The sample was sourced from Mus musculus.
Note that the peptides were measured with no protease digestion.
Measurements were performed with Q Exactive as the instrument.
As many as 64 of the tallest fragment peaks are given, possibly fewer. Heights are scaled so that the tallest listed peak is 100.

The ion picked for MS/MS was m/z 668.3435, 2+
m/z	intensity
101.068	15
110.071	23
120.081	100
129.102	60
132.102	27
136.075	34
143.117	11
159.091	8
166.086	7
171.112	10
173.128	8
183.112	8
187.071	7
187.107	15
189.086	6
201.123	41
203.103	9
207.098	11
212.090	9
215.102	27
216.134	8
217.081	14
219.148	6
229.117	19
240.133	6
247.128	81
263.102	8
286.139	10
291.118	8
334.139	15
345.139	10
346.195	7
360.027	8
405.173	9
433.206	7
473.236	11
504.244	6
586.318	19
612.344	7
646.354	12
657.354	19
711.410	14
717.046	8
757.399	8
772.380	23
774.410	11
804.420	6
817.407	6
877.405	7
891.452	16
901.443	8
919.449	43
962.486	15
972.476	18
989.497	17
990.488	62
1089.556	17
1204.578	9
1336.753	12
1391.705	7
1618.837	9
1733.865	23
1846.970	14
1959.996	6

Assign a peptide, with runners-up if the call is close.
1. TDQKIADFAVDL	99%

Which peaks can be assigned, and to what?
F immonium 120.08, y1 132.10, internal AV-CO 143.12, internal AV 171.11, internal AD 187.07, internal VD-CO 187.11, a2 189.09, internal VD 215.10, b2 217.08, y2-H2O 229.12, y2 247.13, internal DF 263.10, internal AVD 286.14, internal ADF 334.14, b3 345.14, y3 346.20, internal ADFA 405.17, internal DFAV 433.21, b4 473.24, b5 586.32, b6 657.35, b7 772.38, a8 891.45, b8-H2O 901.44, b8 919.45, a9 962.49, b9-H2O 972.48, b9 990.49, b10 1089.56, b11 1204.58